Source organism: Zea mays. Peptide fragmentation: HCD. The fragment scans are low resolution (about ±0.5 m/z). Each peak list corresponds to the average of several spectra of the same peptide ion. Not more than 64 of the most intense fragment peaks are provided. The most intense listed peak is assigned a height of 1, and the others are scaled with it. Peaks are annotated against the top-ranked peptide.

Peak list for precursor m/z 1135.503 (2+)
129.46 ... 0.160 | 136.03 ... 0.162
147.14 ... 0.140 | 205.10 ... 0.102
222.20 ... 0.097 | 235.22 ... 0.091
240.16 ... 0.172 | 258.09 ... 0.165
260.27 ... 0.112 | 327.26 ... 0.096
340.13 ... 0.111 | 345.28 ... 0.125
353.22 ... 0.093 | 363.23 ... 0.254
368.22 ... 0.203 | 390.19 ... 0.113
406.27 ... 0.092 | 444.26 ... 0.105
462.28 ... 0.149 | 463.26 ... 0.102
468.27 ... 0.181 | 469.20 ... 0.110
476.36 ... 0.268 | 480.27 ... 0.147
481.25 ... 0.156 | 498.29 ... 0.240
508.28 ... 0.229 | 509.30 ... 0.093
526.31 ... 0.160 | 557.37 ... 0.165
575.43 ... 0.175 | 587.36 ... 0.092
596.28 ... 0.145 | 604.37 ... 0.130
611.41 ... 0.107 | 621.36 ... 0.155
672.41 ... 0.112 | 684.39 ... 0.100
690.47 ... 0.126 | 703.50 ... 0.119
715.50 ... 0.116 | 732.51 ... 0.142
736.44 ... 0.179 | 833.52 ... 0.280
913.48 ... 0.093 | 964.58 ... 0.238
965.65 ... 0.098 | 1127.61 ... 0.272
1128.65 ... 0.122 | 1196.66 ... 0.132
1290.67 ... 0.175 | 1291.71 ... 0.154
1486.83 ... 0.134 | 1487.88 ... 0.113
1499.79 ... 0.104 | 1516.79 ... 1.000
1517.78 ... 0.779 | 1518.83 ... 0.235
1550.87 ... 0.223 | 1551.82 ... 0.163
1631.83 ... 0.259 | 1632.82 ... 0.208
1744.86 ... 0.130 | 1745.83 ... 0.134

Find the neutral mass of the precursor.
M = (m/z − 1.00728) × 2 = 2268.991 Da.

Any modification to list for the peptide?
Yes. On the peptide: oxidation on M3.

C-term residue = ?
The residue is lysine (K).

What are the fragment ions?
147.14,y1+ +K
476.36,y4+ +LTD
604.37,y5+ +Q
732.51,y6+ +Q
833.52,y7+ +T
964.58,y8+ +M
1127.61,y9+ +Y
1290.67,y10+ +Y
1516.79,y12+ +PE
1631.83,y13+ +D
1744.86,y14+ +L
526.31,b5+
587.36,y5-NH3+
715.50,y6-NH3+
1499.79,y12-NH3+
508.28,b5-H2O+
621.36,b6-H2O+
736.44,b7-H2O+
498.29,a5+
611.41,a6+
345.28,y3-H2O+ or b4-H2O+
363.23,b4+ or y3+
136.03,imm Y
509.30,b5-H2O+ isotope
965.65,y8+ isotope
1128.65,y9+ isotope
1291.71,y10+ isotope
1517.78,y12+ isotope
1632.82,y13+ isotope
1745.83,y14+ isotope

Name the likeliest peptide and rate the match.
GTM(+15.99)GYLDPEYYMTQQLTDK (0.99)

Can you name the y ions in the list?
y1, y4, y5, y6, y7, y8, y9, y10, y12, y13 and y14.

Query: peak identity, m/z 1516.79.
That peak, m/z 1516.79, is y12+: the last 12 residues (PEYYMTQQLTDK), charge 1+.

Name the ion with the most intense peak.
At m/z 1516.79 the ion is y12+, which denotes the last 12 residues (PEYYMTQQLTDK), charge 1+.